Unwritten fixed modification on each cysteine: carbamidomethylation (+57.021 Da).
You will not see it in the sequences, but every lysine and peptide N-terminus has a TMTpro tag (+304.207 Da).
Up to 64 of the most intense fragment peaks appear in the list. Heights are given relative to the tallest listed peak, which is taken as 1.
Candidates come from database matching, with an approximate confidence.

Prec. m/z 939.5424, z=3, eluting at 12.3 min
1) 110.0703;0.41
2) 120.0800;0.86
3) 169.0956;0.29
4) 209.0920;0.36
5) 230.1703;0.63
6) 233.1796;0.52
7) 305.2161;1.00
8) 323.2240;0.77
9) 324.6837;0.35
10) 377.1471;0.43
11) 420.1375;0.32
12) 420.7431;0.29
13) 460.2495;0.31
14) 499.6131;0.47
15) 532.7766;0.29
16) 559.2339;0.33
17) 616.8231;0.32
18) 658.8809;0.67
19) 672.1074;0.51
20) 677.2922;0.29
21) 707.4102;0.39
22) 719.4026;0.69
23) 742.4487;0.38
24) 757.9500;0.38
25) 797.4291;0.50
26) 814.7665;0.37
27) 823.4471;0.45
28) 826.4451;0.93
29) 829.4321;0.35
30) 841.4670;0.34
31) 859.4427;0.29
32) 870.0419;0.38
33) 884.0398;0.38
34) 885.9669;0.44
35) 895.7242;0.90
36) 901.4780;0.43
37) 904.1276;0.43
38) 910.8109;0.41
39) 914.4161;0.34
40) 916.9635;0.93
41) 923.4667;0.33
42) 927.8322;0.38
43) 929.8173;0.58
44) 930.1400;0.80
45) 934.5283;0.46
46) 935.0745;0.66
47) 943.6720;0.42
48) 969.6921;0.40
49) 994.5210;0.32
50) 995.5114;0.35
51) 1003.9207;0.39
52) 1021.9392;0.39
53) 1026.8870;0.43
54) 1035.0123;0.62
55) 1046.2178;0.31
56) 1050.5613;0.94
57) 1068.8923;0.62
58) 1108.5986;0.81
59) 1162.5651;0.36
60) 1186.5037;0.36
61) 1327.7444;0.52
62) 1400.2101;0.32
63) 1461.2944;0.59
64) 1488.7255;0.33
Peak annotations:
* 1050.5613 = y_10
* 719.4026 = b_5
* 995.5114 = b_7 +FE
* 1108.5986 = b_8 +L
* 884.0398 = b_11^2 +ILK
* 120.0800 = Imm-F
* 305.2161 = intact tag
Proposed peptide: ASGQAFELILKPPSPISEAPR
Estimated probability: 0.60

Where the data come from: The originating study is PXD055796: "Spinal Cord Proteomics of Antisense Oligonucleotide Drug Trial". Taxonomy: Homo sapiens. Conditions of this sample: run type: fraction series; material: spinal cord tissue; extract: high-pH reversed-phase peptide fraction; fraction: 25. Cleaved with trypsin. Run on Orbitrap Astral, fragmented with HCD.